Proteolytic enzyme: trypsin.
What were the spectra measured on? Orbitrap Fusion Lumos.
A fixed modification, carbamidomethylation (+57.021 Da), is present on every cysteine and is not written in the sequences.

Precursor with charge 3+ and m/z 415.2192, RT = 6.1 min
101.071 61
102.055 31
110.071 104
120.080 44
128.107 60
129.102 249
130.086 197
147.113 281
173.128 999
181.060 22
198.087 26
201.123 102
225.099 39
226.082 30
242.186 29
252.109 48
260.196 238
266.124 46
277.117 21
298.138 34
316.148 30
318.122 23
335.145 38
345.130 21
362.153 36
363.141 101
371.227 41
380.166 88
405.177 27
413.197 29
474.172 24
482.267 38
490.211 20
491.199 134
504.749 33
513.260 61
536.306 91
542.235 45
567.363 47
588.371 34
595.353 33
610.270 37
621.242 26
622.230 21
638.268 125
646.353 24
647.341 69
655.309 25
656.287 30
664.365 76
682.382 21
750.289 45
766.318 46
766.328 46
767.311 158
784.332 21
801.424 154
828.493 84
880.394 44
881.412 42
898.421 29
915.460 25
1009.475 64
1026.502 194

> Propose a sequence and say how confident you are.
SLQNHQFELK
Posterior probability: 0.99

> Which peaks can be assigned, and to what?
ion	m/z
imm(Q)	101.071
imm(E)	102.055
imm(H)	110.071
imm(F)	120.080
y1-H2O	129.102
y1-NH3	130.086
y1	147.113
a2	173.128
b2	201.123
y2-H2O	242.186
internal NH	252.109
y2	260.196
internal HQ	266.124
internal FE	277.117
y3-H2O	371.227
internal QNH	380.166
internal QFE	405.177
y8-H2O(2+)	513.260
y4	536.306
internal HQFE	542.235
y5-H2O	646.353
y5-NH3	647.341
y5	664.365
y6	801.424
y7	915.460
y8-NH3	1026.502

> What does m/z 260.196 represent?
Ion y2 is the peak at m/z 260.196: the last 2 residues (LK), charge 1+.

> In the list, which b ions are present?
b2.

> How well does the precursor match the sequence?
Computed m/z 415.2192, giving +0.1 ppm error.

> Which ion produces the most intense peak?
The m/z 173.128 peak is a2, meaning the first 2 residues (SL), charge 1+, minus CO.